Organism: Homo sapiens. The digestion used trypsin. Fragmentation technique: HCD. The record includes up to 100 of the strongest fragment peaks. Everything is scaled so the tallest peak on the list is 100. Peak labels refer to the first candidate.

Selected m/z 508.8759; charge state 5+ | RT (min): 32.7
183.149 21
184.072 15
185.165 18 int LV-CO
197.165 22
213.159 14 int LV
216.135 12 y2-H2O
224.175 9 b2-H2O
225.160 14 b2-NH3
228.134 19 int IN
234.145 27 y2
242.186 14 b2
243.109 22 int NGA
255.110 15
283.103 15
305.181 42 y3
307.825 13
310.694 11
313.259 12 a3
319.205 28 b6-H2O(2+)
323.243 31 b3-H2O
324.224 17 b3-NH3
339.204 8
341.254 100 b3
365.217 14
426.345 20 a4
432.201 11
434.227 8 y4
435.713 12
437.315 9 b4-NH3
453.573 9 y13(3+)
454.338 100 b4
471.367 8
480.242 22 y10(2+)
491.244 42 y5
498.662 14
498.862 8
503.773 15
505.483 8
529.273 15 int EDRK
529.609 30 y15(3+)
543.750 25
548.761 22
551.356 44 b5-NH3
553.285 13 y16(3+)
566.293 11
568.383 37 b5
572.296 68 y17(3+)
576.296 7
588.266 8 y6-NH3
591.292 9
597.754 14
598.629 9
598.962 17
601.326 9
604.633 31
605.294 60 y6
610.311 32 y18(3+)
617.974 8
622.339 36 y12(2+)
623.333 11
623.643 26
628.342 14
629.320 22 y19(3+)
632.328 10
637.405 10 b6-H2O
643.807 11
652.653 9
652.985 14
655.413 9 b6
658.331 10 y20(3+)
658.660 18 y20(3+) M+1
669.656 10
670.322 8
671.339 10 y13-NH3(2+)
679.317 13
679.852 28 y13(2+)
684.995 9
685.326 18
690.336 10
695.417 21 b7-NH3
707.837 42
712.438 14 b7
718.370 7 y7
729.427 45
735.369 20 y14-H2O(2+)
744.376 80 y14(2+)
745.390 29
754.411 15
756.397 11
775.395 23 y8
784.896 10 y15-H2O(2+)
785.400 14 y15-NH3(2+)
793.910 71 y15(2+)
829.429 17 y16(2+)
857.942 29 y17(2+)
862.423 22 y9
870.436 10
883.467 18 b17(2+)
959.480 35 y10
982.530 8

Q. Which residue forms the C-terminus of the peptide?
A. Lysine [K].

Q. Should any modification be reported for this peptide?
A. Modifications to report: none.

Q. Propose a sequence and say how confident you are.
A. KLVINSGNGAVEDRKPSGLNGEASK
Confidence: 0.99